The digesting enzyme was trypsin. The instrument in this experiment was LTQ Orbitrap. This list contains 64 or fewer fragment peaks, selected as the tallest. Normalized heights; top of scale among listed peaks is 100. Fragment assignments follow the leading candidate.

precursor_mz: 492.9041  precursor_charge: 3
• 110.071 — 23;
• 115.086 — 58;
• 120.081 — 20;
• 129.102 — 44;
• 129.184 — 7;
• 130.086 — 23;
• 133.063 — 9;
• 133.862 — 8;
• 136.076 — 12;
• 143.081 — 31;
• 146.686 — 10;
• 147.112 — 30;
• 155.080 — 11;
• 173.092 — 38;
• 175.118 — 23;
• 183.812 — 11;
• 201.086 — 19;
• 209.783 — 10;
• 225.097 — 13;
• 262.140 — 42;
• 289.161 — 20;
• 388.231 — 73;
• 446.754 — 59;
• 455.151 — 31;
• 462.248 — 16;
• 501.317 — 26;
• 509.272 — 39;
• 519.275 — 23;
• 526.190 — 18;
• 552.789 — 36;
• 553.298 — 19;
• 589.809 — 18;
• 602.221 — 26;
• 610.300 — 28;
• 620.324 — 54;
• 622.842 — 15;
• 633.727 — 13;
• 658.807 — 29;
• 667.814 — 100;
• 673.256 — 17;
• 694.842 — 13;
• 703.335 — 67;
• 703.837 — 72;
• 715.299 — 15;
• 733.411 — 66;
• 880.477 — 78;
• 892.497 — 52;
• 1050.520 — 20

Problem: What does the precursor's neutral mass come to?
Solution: From (m/z − 1.00728) × 3 we get 1475.690 Da.

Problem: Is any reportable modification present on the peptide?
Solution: No, none.

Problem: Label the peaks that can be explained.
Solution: {"110.07": "immonium H", "115.09": "a2", "120.08": "immonium F", "129.10": "y1-H2O", "130.09": "y1-NH3", "143.08": "b2", "147.11": "y1", "225.10": "internal SH", "262.14": "y2", "455.15": "internal DDSH", "509.27": "y9^2", "519.28": "y5", "552.79": "y10^2", "610.30": "y11^2", "620.32": "y6", "658.81": "y12-H2O^2", "667.81": "y12^2", "703.34": "y13^2", "703.84": "y13^2+i", "733.41": "y7", "880.48": "y8"}

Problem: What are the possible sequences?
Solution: AADDSHFLTGSLDK
How sure: high
Other possibilities: none

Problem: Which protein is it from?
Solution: Eukaryotic translation initiation factor 3 subunit I (TIF3I1, Q38884), residues 202 to 215; the same sequence is also encoded elsewhere (other genes: 2).